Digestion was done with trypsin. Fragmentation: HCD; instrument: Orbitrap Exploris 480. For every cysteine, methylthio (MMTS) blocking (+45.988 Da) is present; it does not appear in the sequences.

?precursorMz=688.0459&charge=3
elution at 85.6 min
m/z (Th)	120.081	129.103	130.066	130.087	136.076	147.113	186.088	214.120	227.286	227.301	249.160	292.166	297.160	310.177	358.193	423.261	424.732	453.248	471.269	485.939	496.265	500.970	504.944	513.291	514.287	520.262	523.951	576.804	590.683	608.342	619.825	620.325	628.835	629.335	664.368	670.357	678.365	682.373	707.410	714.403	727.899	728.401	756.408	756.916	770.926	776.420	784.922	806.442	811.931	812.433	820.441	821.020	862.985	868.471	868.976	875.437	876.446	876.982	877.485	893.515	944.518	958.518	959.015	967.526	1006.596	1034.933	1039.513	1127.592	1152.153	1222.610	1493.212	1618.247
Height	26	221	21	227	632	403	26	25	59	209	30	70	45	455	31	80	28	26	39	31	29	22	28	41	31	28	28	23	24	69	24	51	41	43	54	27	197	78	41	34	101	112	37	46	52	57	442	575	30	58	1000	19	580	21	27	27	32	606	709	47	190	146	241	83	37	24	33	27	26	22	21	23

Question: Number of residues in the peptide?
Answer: The peptide is 18 residues long.

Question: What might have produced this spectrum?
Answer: RAERPPWYLSVVGGALYK
Estimated confidence: confident

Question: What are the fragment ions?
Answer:
* 820.441 = b15^2+
* 877.485 = b16^2+ isotope
* 136.076 = Y immonium
* 876.982 = b16^2+
* 310.177 = y2
* 784.922 = b14^2+
* 147.113 = y1
* 959.015 = b17^2+ isotope
* 130.087 = y1-17
* 129.103 = y1-18
* 678.365 = b11^2+
* 944.518 = y17-18^2+
* 958.518 = b17^2+
* 728.401 = b12^2+ isotope
* 727.899 = b12^2+
* 423.261 = y3
* 682.373 = p-17^3+
* 292.166 = y2-18
* 608.342 = y6
* 812.433 = b15-17^2+ isotope
* 620.325 = b10-17^2+
* 893.515 = y9
* 756.916 = b13^2+ isotope
* 297.160 = b5-17^2+
* 629.335 = b10^2+ isotope
* 513.291 = b4
* 628.835 = b10^2+
* 707.410 = y7
* 1006.596 = y10
* 756.408 = b13^2+
* 1039.513 = b8-17
* 876.446 = b7-17
* 811.931 = b15-17^2+
* 496.265 = b4-17
* 520.262 = b8-17^2+
* 868.976 = b16-17^2+ isotope
* 186.088 = int GGA
* 214.120 = int VGG
* 619.825 = b10-18^2+
* 576.804 = b9-17^2+
* 868.471 = b16-17^2+